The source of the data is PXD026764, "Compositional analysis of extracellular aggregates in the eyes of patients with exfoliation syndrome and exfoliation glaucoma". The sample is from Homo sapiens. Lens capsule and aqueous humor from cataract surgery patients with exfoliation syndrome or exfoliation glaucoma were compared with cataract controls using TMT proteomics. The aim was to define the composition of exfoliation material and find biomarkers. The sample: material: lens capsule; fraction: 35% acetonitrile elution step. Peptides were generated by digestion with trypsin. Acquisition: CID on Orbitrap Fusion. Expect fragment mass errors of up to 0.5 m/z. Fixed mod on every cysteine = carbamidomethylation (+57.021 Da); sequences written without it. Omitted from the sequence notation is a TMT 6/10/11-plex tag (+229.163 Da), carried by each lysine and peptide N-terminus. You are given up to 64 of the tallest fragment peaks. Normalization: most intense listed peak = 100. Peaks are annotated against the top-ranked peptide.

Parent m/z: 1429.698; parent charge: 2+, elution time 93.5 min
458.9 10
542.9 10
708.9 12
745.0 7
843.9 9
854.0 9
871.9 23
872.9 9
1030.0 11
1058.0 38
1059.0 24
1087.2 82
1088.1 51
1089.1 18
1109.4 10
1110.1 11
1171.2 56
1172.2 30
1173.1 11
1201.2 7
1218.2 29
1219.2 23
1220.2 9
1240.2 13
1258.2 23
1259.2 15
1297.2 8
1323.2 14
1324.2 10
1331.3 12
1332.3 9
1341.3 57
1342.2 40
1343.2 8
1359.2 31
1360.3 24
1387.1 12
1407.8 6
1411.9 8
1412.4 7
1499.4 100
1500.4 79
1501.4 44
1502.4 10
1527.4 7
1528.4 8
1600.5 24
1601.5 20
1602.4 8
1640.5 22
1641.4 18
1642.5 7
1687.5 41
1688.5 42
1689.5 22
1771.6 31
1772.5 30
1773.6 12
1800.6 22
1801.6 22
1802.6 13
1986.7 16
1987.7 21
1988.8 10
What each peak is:
458.9 → b2
542.9 → y5
708.9 → b4
745.0 → y7
843.9 → y16 2+ or a5
854.0 → b5-H2O
871.9 → b5
872.9 → b5 iso1
1030.0 → a6
1058.0 → b6
1059.0 → b6 iso1
1087.2 → y10
1088.1 → y10 iso1
1171.2 → b7
1172.2 → b7 iso1
1201.2 → y11-NH3
1218.2 → y11
1219.2 → y11 iso1
1240.2 → b8-H2O
1258.2 → b8
1259.2 → b8 iso1
1331.3 → y12
1332.3 → y12 iso1
1341.3 → b9-H2O
1342.2 → b9-H2O iso1
1359.2 → b9
1360.3 → b9 iso1
1499.4 → y14
1500.4 → y14 iso1
1527.4 → b11
1528.4 → b11 iso1
1600.5 → y15
1601.5 → y15 iso1
1640.5 → b12
1641.4 → b12 iso1
1687.5 → y16
1688.5 → y16 iso1
1771.6 → b13
1772.5 → b13 iso1
1800.6 → y17
1801.6 → y17 iso1
1986.7 → y18
1987.7 → y18 iso1
Candidates, best first:
* NDYSYWLSTPALMPMNMAPITGR, confident, 99%
PTMs: only the fixed ones; Formula: C125[13C]4H197N30[15N]O36S3; Cleavages seen: 12 of 22; Protein match: Collagen alpha-3(IV) chain (COL4A3, Q01955); Location: 1517-1539; Precursor neutral mass: 2857.381 Da